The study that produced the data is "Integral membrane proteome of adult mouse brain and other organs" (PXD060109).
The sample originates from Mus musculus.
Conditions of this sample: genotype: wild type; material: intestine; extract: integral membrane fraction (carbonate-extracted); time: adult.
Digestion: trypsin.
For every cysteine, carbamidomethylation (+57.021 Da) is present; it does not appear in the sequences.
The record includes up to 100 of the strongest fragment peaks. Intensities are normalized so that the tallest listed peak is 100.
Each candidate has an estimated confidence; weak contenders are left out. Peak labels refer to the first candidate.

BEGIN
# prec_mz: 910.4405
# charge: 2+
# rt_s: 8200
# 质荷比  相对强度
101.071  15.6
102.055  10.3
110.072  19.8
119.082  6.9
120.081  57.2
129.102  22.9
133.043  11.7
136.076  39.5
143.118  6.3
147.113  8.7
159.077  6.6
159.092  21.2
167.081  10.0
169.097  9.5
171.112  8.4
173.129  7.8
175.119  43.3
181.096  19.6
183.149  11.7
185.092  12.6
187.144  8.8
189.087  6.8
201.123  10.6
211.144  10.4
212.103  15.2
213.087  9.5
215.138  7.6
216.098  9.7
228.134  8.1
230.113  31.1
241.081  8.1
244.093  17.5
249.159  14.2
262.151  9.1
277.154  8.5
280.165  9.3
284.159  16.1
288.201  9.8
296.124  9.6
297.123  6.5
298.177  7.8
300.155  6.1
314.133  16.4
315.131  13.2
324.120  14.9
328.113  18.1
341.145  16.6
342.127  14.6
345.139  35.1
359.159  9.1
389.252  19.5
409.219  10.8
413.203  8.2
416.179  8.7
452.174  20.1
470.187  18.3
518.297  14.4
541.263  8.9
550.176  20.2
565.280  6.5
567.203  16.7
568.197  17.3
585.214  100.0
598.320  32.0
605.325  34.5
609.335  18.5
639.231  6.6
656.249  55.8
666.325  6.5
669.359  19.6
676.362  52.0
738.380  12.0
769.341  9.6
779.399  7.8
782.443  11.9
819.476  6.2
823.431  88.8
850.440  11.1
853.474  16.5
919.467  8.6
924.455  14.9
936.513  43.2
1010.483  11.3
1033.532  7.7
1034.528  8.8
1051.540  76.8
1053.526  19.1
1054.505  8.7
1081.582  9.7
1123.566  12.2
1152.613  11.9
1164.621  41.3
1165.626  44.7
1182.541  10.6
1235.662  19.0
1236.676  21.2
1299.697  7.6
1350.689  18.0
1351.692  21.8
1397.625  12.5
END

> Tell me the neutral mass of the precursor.
1818.866 Da; that is (m/z − 1.00728) times 2.

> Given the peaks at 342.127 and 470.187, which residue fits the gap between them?
The gap amounts to 128.060; the matching residue is glutamine (Q) at residue mass 128.059.

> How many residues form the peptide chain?
Its length is 16 residues.

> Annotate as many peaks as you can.
y1 175.119 | y2 288.201 | y3 389.252 | y4 518.297 | y5 605.325 | y6 676.362 | y7 823.431 | y8 936.513 | y9 1051.540 | y10 1164.621 | y11 1235.662 | y12 1350.689 | b2 241.081 | b3 342.127 | b4 470.187 | b5 585.214 | b6 656.249 | b7 769.341 | y9-H2O 1033.532 | y11-H2O^2+ 609.335 | b3-H2O 324.120 | b4-H2O 452.174 | b5-H2O 567.203 | b6-NH3 639.231 | a2 213.087 | a3 314.133 | internal-AS 159.077 | internal-TL-CO 187.144 | internal-TQ-H2O 212.103 | internal-TL 215.138 | internal-QD-CO 216.098 | internal-TQ 230.113 | internal-QD 244.093 | internal-DAL 300.155 | internal-QDA 315.131 | internal-TQD 345.139 | internal-TQDA 416.179 | imm(Q) 101.071 | imm(E) 102.055 | imm(F) 120.081 | y9-H2O M+1 1034.528 | y10 M+1 1165.626 | y11 M+1 1236.676 | y12 M+1 1351.692

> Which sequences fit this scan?
(-17.03)-QETQDALDIFASETLR (0.99)